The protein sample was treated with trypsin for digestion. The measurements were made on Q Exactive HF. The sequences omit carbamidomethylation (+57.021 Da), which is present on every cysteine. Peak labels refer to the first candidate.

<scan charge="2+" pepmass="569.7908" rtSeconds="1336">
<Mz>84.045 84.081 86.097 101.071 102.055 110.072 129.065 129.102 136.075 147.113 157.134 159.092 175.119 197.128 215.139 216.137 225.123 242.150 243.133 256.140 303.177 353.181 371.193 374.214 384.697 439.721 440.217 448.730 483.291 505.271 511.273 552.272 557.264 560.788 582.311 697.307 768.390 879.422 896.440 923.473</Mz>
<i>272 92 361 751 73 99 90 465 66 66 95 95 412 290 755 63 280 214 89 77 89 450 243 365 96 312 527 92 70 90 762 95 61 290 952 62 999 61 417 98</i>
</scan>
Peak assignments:
- y1, 175.119
- y2, 303.177
- y3, 374.214
- y4, 511.273
- y4²⁺, 256.140
- y5, 582.311
- y6, 768.390
- y6²⁺, 384.697
- y7, 896.440
- y7²⁺, 448.730
- y8²⁺, 505.271
- b2, 243.133
- b3, 371.193
- b4, 557.264
- y7-NH3, 879.422
- y7-NH3²⁺, 440.217
- b2-H2O, 225.123
- b3-H2O, 353.181
- a1, 102.055
- a2, 215.139
- parent-H2O²⁺, 560.788
- internal-LQ, 242.150
- immonium E-H2O, 84.045
- immonium L/I, 86.097
- immonium Q, 101.071
- immonium H, 110.072
- immonium W, 159.092
Peptide: ELQWAHAQR (confidence 0.99)
Calculated mass: 1137.5679 Da
Precursor error: -0.8 ppm
Intensity explained: 83%
Bond coverage: 8 of 8
Residues whose order the peaks leave open: none